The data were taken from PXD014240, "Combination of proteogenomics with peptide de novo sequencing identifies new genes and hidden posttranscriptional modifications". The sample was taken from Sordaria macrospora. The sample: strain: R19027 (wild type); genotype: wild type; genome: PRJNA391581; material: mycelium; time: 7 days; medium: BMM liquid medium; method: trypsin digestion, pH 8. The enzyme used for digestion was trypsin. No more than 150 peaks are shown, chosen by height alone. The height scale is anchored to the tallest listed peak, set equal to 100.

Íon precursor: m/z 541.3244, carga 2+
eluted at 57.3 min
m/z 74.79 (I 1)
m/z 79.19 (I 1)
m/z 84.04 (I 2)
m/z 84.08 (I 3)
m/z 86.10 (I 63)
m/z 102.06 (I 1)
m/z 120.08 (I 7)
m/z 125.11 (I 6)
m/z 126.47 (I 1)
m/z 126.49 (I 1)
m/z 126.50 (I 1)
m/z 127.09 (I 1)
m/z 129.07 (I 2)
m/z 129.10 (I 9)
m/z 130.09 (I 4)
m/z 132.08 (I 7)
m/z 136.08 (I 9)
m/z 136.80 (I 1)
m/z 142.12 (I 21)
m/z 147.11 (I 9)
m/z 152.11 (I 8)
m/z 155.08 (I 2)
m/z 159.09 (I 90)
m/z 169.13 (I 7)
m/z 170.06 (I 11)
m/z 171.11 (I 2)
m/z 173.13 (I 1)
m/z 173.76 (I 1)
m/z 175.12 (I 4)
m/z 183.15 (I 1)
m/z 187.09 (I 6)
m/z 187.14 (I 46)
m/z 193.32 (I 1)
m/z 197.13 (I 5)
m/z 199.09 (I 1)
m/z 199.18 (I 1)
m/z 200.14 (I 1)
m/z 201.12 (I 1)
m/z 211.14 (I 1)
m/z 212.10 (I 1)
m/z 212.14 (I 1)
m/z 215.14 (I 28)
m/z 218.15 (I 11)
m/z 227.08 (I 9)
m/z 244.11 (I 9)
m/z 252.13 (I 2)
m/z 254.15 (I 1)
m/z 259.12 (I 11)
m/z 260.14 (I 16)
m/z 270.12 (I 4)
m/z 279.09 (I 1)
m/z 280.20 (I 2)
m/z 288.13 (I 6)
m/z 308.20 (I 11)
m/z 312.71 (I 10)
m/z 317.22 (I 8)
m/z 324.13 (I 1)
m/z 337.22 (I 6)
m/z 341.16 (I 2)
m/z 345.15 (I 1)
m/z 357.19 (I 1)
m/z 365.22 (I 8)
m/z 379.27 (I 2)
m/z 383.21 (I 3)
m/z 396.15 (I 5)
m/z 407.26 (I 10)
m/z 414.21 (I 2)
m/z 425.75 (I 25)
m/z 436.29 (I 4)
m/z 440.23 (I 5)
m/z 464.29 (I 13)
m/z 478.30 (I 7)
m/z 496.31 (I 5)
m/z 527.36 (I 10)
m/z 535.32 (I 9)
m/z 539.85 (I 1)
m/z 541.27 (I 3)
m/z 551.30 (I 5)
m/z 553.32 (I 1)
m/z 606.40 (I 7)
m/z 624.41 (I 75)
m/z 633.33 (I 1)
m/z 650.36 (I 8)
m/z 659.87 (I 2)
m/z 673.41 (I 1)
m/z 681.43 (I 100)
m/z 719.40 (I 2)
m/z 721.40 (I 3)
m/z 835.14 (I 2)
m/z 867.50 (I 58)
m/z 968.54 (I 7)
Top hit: LTWGPPIVAK
Certainty: 0.99
PTMs: none | Formula: C53H84N12O12 | Precursor mass error: +1.0 ppm | Intensity explained: 75% | From protein: Ribulose-phosphate 3-epimerase (SMACR_00452, A0A8S8ZUJ6) | Residues: 47-56 | Protein's organism: Sordaria macrospora | Measured neutral mass: 1080.634 Da | Specificity: one end was not made by the enzyme | Order not fixed by the main ion series: L1-T2, P6-I7
Fragment matches:
m/z 84.08: imm K-NH3
m/z 86.10: imm L/I
m/z 127.09: int(GP-CO)
m/z 129.10: y1-H2O+
m/z 130.09: y1-NH3+
m/z 147.11: y1+
m/z 155.08: int(GP)
m/z 159.09: imm W
m/z 171.11: int(VA)
m/z 183.15: int(PI-CO)
m/z 187.14: a2+
m/z 197.13: b2-H2O+
m/z 200.14: y2-H2O+
m/z 201.12: y2-NH3+
m/z 211.14: int(PI)
m/z 215.14: b2+
m/z 218.15: y2+
m/z 244.11: int(WG)
m/z 252.13: int(GPP)
m/z 260.14: int(TW-CO)
m/z 270.12: int(TW-H2O)
m/z 288.13: int(TW)
m/z 308.20: int(PPI)
m/z 312.71: y6++
m/z 317.22: y3+
m/z 341.16: int(WGP)
m/z 345.15: int(TWG)
m/z 365.22: int(GPPI)
m/z 383.21: b3-H2O+
m/z 407.26: int(PPIV)
m/z 425.75: y8-NH3++
m/z 440.23: b4-H2O+
m/z 478.30: int(PPIVA)
m/z 527.36: y5+
m/z 624.41: y6+
m/z 681.43: y7+
m/z 867.50: y8+